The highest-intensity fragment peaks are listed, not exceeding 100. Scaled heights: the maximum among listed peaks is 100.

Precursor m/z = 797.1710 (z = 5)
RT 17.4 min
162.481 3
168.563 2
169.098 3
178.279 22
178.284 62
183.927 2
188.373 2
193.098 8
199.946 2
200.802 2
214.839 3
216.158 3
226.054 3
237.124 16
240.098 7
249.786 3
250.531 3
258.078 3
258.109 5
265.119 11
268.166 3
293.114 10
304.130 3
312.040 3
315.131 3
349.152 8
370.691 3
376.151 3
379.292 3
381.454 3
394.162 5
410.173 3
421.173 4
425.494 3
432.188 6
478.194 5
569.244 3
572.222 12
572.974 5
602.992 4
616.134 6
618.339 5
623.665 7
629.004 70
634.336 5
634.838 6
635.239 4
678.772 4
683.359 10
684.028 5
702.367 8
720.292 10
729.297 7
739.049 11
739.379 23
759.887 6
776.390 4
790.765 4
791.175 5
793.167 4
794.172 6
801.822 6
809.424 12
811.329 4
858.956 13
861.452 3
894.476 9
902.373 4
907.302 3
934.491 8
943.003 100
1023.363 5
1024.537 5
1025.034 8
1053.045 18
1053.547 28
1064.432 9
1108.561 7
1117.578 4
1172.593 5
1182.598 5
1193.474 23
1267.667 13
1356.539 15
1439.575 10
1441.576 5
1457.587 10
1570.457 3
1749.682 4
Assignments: y_12 at 1267.667, y_12(2+) at 634.336, y_14(2+) at 759.887, y_15(2+) at 809.424, y_16(2+) at 858.956, y_16(3+) at 572.974, y_17(2+) at 894.476, y_18(2+) at 943.003, y_18(3+) at 629.004, y_19(2+) at 1024.537, y_19(3+) at 683.359, y_20(2+) at 1053.045, y_20(3+) at 702.367, b_10 at 1064.432, b_11 at 1193.474, b_12 at 1356.539, b_12(2+) at 678.772, b_13 at 1457.587, b_13(2+) at 729.297, b_15 at 1749.682, y_18-NH3(2+) at 934.491, y_21-NH3(2+) at 1108.561, y_22-H2O(2+) at 1172.593, b_13-H2O at 1439.575, b_13-H2O(2+) at 720.292, b_14-H2O(2+) at 801.822, internal PA at 169.098, internal YT-CO at 237.124, internal EQ-H2O at 240.098, internal EQ at 258.109, internal YT at 265.119, internal PAV at 268.166, internal YE at 293.114, internal EQG at 315.131, internal QGY at 349.152, internal EYT-H2O at 376.151, internal EYT at 394.162, internal YEQ at 421.173, internal YEQG at 478.194, internal PAVVNH at 618.339, y_12(2+) isotope at 634.838, y_19(2+) isotope at 1025.034, y_20(2+) isotope at 1053.547
Candidates:
1) GIC(+57.02)SMHGASYEYTYEQGYPAVVNHPAETNHLVSTAK - probable, 90%
Modified residues: carbamidomethylation on C3
Calculated monoisotopic mass: 3980.8098 Da
Precursor error: +2.2 ppm
Bond coverage: 13 of 35
Residues the ladder does not order: G1-Y10, Y14-E15, N23-H24, P25-K36

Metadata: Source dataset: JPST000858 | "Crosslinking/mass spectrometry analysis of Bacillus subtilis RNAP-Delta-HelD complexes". Peptides were produced with trypsin as the protease. The spectra were recorded on Orbitrap Fusion Lumos.